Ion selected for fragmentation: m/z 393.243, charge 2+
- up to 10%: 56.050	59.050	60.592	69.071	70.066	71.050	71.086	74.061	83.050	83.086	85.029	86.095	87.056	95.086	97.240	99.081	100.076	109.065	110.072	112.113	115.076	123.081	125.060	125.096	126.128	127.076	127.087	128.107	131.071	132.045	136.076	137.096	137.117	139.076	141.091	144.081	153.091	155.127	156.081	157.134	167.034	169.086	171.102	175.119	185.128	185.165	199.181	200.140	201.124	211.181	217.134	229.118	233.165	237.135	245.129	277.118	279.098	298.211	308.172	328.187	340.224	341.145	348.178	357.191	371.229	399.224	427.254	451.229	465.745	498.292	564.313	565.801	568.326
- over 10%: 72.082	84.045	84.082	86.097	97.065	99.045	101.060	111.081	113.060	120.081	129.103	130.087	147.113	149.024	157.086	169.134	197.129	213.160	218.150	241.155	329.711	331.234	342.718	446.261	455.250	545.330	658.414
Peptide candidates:
1. (+26.02)-TLVDIAK | 85%
2. something unlisted | 15%
Mods: an acetaldehyde adduct on the N-terminus
Explained intensity: 49%
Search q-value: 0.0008
Observed mass: 784.471 Da
Assigned peaks:
  86.097 L/I immonium
  213.160 a2
  545.330 y5
  241.155 b2
  147.113 y1
  446.261 y4
  329.711 y6^2
  218.150 y2
  658.414 y6
  129.103 y1-H2O
  72.082 V immonium
  331.234 y3
  84.082 K-NH3 immonium
  455.250 b4
  130.087 y1-NH3
  328.187 LVD internal
  185.128 IA internal
  74.061 T immonium
  399.224 VDIA internal
  201.124 y2-NH3
  100.076 a1
  157.134 IA-CO internal
  200.140 y2-H2O
  229.118 DI internal
  427.254 a4
  340.224 b3

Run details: Organism of origin: Drosophila melanogaster. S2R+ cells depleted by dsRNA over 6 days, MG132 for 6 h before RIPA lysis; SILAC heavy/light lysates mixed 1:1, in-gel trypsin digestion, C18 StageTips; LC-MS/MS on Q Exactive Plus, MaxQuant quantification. The sample: strain: S2R+; material: cells; silac mix: Hakai knockdown (heavy) vs lacZ control knockdown (light), forward. Protein digestion was performed with trypsin. Acquired on Q Exactive Plus with HCD.